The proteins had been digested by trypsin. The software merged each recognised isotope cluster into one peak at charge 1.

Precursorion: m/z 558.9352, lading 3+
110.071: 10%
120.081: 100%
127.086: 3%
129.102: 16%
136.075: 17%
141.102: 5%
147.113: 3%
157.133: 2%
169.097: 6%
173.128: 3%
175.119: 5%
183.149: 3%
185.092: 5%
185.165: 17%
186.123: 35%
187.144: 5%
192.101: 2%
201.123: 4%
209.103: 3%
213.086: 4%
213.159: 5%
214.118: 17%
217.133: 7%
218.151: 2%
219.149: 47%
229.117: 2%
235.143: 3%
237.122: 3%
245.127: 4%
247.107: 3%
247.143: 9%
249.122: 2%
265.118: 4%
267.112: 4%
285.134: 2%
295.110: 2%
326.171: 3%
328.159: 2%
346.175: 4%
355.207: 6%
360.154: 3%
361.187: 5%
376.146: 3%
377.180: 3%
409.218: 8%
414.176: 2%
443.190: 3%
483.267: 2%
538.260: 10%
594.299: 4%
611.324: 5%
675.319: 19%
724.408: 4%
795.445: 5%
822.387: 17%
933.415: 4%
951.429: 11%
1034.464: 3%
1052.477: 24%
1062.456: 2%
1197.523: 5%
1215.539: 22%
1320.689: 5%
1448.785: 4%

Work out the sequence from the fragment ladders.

Charge 3+ and m/z 558.9352 put the neutral mass of the precursor at 1673.784 Da.

From the C-terminus, the y series, with water plus one proton (19.018) as its origin:
y1 175.119: +156.101 = R
y3 409.218: +234.099 = a gap (could be A + Y, or F + S, or H + P, in either order)
y4 538.260: +129.042 = E
y5 675.319: +137.059 = H
y6 822.387: +147.068 = F
y7 951.429: +129.042 = E
y8 1052.477: +101.048 = T
y9 1215.539: +163.062 = Y
Mass difference, last y ion to MH+: 459.25 = a gap that this step does not resolve

b ions read from the N-terminal end; the starting point is a proton (1.007):
b2 247.143: +246.136 = a gap (could be F + V, in either order)
b3 361.187: +114.044 = N

Across the two ladders, b 361.187 to the complement of y 1215.539: 99.07 = V

Together the steps give (246.136 Da)NVYTEFHE(234.099 Da)R, with each open stretch written as its mass.

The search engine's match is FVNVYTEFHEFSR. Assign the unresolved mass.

246.136: FV, 246.137 by calculation
234.099: FS, 234.100 by calculation
Whole peptide: calculated 1673.784 Da, measured 1673.784.

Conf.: 0.99
Ions assigned: 175.119: y1 | 409.218: y3 | 538.260: y4 | 675.319: y5 | 822.387: y6 | 951.429: y7 | 1052.477: y8 | 1215.539: y9 | 247.143: b2 | 361.187: b3 | 933.415: y7-H2O | 1034.464: y8-H2O | 1197.523: y9-H2O | 219.149: a2 | 186.123: int VN-CO | 214.118: int VN | 237.122: int YT-CO | 247.107: int YT-H2O | 265.118: int YT | 285.134: int FH | 377.180: int NVY | 414.176: int EFH | 110.071: imm H | 120.081: imm F | 136.075: imm Y